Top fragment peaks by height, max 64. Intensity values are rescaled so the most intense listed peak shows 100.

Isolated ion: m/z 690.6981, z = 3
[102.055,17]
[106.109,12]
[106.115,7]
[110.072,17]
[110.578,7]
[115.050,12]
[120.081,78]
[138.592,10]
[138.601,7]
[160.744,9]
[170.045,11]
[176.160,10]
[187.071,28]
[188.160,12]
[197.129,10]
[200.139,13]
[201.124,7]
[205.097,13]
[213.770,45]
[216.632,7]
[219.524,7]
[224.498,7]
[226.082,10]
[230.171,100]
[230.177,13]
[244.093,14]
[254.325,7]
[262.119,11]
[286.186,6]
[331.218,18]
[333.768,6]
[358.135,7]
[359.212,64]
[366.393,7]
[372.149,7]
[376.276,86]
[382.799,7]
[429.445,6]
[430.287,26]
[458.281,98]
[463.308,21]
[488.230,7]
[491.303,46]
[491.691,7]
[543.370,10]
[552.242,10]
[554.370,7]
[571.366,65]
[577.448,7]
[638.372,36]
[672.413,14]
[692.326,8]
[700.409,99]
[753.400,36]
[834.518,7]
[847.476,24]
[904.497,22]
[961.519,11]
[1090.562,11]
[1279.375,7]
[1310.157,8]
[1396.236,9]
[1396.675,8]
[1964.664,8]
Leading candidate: [TMT6plex]-EVIEFGGENIDFDK[TMT6plex]
Posterior probability: 0.99
Competing matches: none
Modifications: a TMT 6/10/11-plex tag on the N-terminus and a TMT 6/10/11-plex tag on K14
Monoisotopic mass: 2069.0723 Da
Mass error: +0.1 ppm
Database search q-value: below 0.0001
Organism: Drosophila melanogaster
Peak labels: 102.055 (immonium E); 115.050 (GG internal); 120.081 (immonium F); 187.071 (GE internal); 205.097 (FG internal); 226.082 (EN-18 internal); 230.171 (cleaved tag); 244.093 (EN internal); 262.119 (FGG internal); 331.218 (a1); 358.135 (GGEN internal); 359.212 (b1); 376.276 (y1); 430.287 (a2); 458.281 (b2); 491.303 (y2); 543.370 (a3); 571.366 (b3); 638.372 (y3); 672.413 (a4); 700.409 (b4); 753.400 (y4); 847.476 (b5); 904.497 (b6); 961.519 (b7); 1090.562 (b8)

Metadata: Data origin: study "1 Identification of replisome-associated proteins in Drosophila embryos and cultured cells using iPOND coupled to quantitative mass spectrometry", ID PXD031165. Organism of origin: Drosophila melanogaster. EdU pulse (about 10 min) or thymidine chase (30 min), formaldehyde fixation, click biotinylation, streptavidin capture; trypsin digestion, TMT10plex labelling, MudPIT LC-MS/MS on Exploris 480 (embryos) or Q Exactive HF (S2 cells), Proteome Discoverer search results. Cleaved with trypsin. Fragmented by HCD.